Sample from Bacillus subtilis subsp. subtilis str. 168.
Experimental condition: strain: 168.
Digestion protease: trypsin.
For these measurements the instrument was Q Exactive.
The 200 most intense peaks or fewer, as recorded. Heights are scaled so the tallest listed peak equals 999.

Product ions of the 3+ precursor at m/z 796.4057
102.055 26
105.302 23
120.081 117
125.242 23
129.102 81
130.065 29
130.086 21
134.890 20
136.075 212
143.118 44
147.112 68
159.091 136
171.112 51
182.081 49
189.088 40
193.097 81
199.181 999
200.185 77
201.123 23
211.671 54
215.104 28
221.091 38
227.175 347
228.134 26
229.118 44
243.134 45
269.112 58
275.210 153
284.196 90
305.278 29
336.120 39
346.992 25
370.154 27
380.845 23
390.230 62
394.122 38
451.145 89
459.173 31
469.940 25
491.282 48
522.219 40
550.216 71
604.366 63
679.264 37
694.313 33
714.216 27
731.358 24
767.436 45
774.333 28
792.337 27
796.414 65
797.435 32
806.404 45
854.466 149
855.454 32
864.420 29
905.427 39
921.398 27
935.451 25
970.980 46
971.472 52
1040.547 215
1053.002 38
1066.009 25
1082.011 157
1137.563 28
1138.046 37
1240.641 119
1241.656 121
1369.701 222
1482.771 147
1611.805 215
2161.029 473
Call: ILGYDDVELESLWSYLTDKK, 99%
PTMs: none
Monoisotopic mass: 2386.1944 Da
Precursor mass error: +0.4 ppm
Intensity explained: 76%
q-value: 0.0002
Protein: Post-transcriptional regulator ComN (comN, O32049)
Location: 26-45
Organism: Bacillus subtilis
Measured neutral mass: 2386.195 Da
Assigned peaks: 102.055 [E immonium] | 129.102 [y1-H2O+] | 130.086 [y1-NH3+] | 136.075 [Y immonium] | 143.118 [internal LG-CO] | 147.112 [y1+] | 159.091 [W immonium] | 171.112 [internal LG] | 193.097 [internal GY-CO] | 199.181 [a2+] | 200.185 [a2+ M+1] | 201.123 [internal SL] | 215.104 [internal DV] | 221.091 [internal GY] | 227.175 [b2+] | 229.118 [internal VE] | 243.134 [internal EL] | 275.210 [y2+] | 284.196 [b3+] | 336.120 [internal GYD] | 390.230 [y3+] | 394.122 [internal YDD] | 451.145 [internal GYDD] | 459.173 [internal DDVE] | 491.282 [y4+] | 604.366 [y5+] | 767.436 [y6+] | 806.404 [y13++] | 854.466 [y7+] | 905.427 [b8+] | 970.980 [y16++] | 1040.547 [y8+] | 1137.563 [y19++] | 1240.641 [y10+] | 1369.701 [y11+] | 1482.771 [y12+] | 1611.805 [y13+] | 2161.029 [y18+]